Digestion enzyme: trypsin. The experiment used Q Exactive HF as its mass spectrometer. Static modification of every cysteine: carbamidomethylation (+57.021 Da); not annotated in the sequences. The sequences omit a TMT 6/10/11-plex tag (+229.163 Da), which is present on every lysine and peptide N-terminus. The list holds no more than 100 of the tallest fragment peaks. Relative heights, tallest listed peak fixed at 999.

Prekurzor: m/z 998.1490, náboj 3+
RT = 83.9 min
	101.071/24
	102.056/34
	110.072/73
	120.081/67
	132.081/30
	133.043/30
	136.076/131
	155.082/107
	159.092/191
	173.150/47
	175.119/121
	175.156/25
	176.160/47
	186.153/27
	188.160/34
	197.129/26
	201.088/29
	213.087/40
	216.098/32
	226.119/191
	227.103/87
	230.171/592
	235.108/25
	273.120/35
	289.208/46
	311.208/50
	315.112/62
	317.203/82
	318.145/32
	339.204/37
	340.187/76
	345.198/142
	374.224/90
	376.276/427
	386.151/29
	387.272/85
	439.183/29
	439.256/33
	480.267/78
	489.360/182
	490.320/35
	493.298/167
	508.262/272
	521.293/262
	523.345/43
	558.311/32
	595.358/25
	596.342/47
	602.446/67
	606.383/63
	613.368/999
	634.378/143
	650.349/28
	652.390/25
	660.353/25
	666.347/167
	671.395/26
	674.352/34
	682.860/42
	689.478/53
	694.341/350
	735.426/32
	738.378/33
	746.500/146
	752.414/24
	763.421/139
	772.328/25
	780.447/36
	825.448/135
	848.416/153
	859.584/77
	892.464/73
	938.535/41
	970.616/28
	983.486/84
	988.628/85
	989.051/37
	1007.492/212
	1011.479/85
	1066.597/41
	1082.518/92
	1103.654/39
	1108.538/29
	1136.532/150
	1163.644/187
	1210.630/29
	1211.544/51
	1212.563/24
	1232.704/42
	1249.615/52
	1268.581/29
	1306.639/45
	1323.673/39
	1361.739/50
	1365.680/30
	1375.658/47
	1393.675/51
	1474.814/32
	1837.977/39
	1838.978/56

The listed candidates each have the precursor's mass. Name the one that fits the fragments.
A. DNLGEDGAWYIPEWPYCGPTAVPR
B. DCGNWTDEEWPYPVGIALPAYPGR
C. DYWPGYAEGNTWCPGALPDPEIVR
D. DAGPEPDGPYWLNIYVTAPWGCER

C. Matched b and y fragment ions: 2 for A, 3 for B, 15 for C and 2 for D.

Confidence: 99%
Peak annotations: 102.056 immonium E, 133.043 immonium C(cam), 136.076 immonium Y, 159.092 immonium W, 175.119 y1, 226.119 PGA internal, 230.171 whole tag, 273.120 GNT internal, 315.112 CPG internal, 317.203 a1, 318.145 PGY internal, 339.204 PGAL internal, 340.187 PEI internal, 345.198 b1, 386.151 CPGA internal, 387.272 y3, 439.183 PDPE internal, 439.256 PEIV internal, 480.267 a2, 508.262 b2, 595.358 y5-H2O, 596.342 y5-NH3, 613.368 y5, 666.347 a3, 694.341 b3, 825.448 y7, 848.416 b5, 938.535 y8, 983.486 a6, 1011.479 b6, 1066.597 y10, 1082.518 b7, 1163.644 y11, 1268.581 b9, 1306.639 y12-NH3, 1323.673 y12
Probable co-eluting peptide: SGFIEEDELGSILK (2+, m/z 998.06): 374.224 b2, 376.276 y1, 489.360 y2, 521.293 b3, 602.446 y3, 634.378 b4, 689.478 y4, 746.500 y5, 763.421 b5, 859.584 y6, 892.464 b6, 988.628 y7, 1007.492 b7, 1103.654 y8, 1136.532 b8, 1232.704 y9, 1249.615 b9, 1361.739 y10, 1393.675 b11, 1474.814 y11